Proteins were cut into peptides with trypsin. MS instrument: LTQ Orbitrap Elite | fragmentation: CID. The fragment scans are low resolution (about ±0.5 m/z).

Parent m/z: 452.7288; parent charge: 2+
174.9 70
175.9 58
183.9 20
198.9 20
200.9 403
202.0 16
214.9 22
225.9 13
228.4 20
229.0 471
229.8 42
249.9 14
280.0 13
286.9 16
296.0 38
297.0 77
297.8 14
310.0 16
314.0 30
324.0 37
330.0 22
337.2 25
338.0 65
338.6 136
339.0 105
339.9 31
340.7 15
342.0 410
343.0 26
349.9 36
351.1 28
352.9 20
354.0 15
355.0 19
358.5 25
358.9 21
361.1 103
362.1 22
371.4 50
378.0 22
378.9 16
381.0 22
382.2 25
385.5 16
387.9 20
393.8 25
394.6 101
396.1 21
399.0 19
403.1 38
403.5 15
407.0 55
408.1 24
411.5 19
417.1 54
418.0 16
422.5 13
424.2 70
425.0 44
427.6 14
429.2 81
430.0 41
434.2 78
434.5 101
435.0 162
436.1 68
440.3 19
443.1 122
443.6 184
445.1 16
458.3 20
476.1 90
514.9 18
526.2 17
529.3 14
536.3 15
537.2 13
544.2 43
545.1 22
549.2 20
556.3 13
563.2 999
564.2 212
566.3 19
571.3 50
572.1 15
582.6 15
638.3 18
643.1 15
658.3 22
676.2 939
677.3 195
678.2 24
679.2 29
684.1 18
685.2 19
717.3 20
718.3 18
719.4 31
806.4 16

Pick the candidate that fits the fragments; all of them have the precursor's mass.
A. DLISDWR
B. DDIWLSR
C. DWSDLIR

A, DLISDWR. The number of matched b and y ions is 10 for A, 3 for B and 1 for C.

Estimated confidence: 99%
Marked peaks:
y1: 174.9
a2: 200.9
b2: 229.0
a3: 314.0
b3-H2O: 324.0
y5++: 338.6
b3: 342.0
y2: 361.1
y2 isotope: 362.1
b4: 429.2
parent-H2O++: 443.6
y3: 476.1
b5: 544.2
y4: 563.2
y4 isotope: 564.2
y5-H2O: 658.3
y5: 676.2
y5 isotope: 677.3